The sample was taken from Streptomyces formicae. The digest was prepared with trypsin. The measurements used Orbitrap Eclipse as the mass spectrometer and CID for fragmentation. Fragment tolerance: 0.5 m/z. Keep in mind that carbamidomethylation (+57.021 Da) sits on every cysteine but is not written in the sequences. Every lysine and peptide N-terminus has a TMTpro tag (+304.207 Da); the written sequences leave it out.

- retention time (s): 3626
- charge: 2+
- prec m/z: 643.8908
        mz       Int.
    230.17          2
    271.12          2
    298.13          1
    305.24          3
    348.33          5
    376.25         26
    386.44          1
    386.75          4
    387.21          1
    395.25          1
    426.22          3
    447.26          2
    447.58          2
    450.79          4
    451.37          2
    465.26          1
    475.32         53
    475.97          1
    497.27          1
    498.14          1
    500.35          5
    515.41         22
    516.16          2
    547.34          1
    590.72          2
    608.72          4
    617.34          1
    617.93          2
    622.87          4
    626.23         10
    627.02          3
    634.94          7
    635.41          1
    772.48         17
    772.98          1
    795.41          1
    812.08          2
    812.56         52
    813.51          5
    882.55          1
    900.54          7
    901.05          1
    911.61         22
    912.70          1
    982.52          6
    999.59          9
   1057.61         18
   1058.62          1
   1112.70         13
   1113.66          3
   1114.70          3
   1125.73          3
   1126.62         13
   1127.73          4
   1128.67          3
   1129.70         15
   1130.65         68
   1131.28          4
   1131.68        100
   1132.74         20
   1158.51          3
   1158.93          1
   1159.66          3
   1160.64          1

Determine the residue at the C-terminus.
It is arginine (R).

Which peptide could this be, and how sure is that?
AVPAEQVLR (prob. 99%)

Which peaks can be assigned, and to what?
* 475.32 = b2
* 812.56 = y7
* 376.25 = b1
* 515.41 = y4
* 911.61 = y8
* 772.48 = b5
* 1112.70 = b8
* 999.59 = b7
* 900.54 = b6
* 634.94 = parent-18^2
* 982.52 = b7-17
* 348.33 = a1
* 813.51 = y7 iso1
* 1113.66 = b8 iso1
* 912.70 = y8 iso1